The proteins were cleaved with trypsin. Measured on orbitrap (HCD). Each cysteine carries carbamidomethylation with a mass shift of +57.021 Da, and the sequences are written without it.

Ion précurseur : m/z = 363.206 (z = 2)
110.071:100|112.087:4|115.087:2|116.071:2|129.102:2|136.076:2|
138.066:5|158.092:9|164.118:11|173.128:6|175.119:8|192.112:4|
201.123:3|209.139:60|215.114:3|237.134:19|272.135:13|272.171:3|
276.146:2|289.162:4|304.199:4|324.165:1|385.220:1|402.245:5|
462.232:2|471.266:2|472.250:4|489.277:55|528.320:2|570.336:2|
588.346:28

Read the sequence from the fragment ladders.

The precursor at m/z 363.206, charge 2+, has a neutral mass of 724.397 Da.

y ladder, read from the C-terminal end, beginning with water plus a proton (19.018):
y1 175.119: +156.101 = R
y? 289.162: +114.043 = a mass that would fit N, or G + G
y? 402.245: +113.083 = L/I
y? 489.277: +87.032 = S
y? 588.346: +99.069 = V
Beyond the last y ion, up to the whole peptide (MH+): 137.06 = H

From the N-terminus, the b series, with one proton (1.007) as its origin:
b2 237.134: +236.127 = a gap consistent with H + V
b3 324.165: +87.031 = S

These steps get as far as HVSL<gap 114.043>R, leaving the gaps open. L is written for L/I.

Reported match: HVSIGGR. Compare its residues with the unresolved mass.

114.043 Da is GG, whose residues add up to 114.043.
Peptide mass: 724.398 Da (calculated).

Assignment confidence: 99%
Peak annotations:
* 175.119 = y1
* 289.162 = y3
* 402.245 = y4
* 489.277 = y5
* 588.346 = y6
* 237.134 = b2
* 324.165 = b3
* 158.092 = y1-NH3
* 215.114 = y2-NH3
* 272.135 = y3-NH3
* 385.220 = y4-NH3
* 471.266 = y5-H2O
* 472.250 = y5-NH3
* 570.336 = y6-H2O
* 209.139 = a2
* 173.128 = int. SI-CO
* 201.123 = int. SI
* 110.071 = immonium H
* 112.087 = immonium R-NH3